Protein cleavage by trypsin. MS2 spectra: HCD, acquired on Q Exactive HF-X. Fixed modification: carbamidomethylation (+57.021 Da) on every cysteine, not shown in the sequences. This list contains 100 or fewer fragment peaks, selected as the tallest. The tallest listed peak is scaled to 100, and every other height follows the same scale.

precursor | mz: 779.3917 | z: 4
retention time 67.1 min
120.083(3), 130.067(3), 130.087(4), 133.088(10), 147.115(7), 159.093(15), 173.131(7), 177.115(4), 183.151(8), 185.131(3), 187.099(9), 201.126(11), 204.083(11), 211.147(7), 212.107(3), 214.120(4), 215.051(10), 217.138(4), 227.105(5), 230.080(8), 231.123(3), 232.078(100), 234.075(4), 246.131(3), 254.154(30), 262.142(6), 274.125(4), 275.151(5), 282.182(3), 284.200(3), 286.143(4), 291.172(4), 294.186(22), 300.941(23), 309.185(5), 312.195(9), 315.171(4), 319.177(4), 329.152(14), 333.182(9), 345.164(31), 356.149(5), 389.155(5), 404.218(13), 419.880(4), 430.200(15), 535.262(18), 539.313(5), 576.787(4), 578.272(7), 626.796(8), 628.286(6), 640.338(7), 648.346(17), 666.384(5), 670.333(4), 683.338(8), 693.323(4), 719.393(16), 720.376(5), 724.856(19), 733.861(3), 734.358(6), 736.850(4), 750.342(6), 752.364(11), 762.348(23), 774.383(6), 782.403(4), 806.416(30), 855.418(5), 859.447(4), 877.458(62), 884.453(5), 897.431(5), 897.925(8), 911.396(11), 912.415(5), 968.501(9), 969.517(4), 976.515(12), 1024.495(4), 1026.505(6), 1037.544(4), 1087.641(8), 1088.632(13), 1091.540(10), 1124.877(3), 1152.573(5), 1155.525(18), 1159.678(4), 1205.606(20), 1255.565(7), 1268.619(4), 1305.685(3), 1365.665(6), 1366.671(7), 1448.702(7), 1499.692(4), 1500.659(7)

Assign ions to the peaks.
120.083: imm(F)
130.087: y1-NH3+
147.115: y1+
173.131: int(SI-CO)
183.151: int(IP-CO)
185.131: int(AI)
201.126: int(SI)
204.083: a2+
211.147: int(IP)
214.120: int(VN)
227.105: int(PE)
230.080: int(ND)
232.078: b2+
246.131: int(CI-CO)
262.142: y2+
274.125: int(CI)
286.143: int(DVA)
294.186: int(PIT-H2O)
312.195: int(PIT)
315.171: y3-H2O+
329.152: int(VND)
333.182: y3+
345.164: b3+
356.149: int(PEE)
389.155: int(MAAD)
404.218: y4+
430.200: int(TVND)
535.262: y5+
628.286: b11++
640.338: int(PITVND)
648.346: y6+
719.393: y7+
750.342: b13++
806.416: y8+
855.418: b15++
859.447: y9-H2O+
877.458: y9+
976.515: y10+
1091.540: y11+
1205.606: y12+
1255.565: b11+
1499.692: b13+

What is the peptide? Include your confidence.
#1 ACIPEESIHSMPFPITVNDVASAIMAADK (high, 99%)

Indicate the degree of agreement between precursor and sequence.
Error +16.2 ppm vs. calculated m/z 779.3791.

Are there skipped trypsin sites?
Zero.

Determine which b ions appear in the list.
b2, b3, b11, b13 and b15.